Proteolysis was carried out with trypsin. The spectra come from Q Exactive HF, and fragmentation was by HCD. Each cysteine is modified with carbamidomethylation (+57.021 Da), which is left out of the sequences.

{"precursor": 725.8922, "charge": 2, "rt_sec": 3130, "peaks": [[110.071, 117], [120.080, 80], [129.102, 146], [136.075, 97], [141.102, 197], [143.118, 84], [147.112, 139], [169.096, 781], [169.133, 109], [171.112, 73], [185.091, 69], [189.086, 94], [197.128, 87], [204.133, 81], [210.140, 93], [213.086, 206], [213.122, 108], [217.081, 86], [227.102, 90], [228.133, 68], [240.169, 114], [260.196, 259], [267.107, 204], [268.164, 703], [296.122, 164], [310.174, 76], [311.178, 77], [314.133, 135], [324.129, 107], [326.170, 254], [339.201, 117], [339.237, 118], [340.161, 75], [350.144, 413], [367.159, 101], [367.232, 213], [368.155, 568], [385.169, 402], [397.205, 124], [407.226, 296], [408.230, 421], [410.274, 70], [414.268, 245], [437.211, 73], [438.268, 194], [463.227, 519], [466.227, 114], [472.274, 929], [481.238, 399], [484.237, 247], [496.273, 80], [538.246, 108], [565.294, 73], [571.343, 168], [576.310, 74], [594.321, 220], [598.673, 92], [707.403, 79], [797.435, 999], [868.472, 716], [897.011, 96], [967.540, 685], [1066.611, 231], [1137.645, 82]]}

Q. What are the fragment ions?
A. y1 +K (147.11), y2 +I (260.20), y4 +PD (472.27), y5 +V (571.34), y7 +PE (797.44), y8 +A (868.47), y9 +V (967.54), y10 +V (1066.61), y11 +A (1137.65), b2 +DT (217.08), b3 +P (314.13), b4 +A (385.17), b5 +V (484.24), y1-H2O (129.10), b3-H2O (296.12), b4-H2O (367.16), b5-H2O (466.23), b6-H2O (565.29), a2 (189.09), int(PAV) (268.16), int(PEV) (326.17), int(PAVV) (367.23), int(VAPE) (397.21), int(PAVVA) (438.27), int(PEVPD) (538.25)

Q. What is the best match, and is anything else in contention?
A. DTPAVVAPEVPDIK 0.99

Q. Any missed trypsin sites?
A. None present.